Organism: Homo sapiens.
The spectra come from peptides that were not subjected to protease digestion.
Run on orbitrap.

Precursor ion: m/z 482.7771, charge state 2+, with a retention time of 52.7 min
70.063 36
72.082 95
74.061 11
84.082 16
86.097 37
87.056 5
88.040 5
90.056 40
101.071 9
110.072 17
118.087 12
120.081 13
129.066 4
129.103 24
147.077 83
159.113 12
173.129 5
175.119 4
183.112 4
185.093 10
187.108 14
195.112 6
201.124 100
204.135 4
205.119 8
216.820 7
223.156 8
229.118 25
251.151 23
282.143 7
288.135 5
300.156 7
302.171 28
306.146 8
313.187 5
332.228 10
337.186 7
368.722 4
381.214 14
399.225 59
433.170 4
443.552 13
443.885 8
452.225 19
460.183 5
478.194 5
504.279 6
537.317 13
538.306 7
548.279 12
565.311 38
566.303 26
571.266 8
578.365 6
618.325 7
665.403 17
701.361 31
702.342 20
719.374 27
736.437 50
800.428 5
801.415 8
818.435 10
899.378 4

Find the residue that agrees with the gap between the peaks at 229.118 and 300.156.
Observed 71.038, residue mass 71.037, matched to alanine (A).

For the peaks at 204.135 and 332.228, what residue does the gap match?
Observed difference: 128.093. Matching residue: lysine (K). Residue mass: 128.095.

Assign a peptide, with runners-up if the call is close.
DIASFVKGK
Estimated probability: 0.98

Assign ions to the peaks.
72.082 → immonium V
84.082 → immonium K-NH3
86.097 → immonium L/I
88.040 → a1
120.081 → immonium F
129.103 → y1-H2O
187.108 → y2-NH3
201.124 → a2
204.135 → y2
229.118 → b2
282.143 → b3-H2O
288.135 → internal-ASF-H2O
300.156 → b3
306.146 → internal-ASF
332.228 → y3
368.722 → y7(2+)
381.214 → b7(2+)
578.365 → y5
665.403 → y6
736.437 → y7
800.428 → b8-H2O
801.415 → b8-NH3
818.435 → b8

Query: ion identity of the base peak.
m/z 201.124 represents a2, namely the first 2 residues (DI), charge 1+, minus CO.

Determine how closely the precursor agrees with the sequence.
Compared with the calculated m/z (482.7767), the error amounts to +0.7 ppm.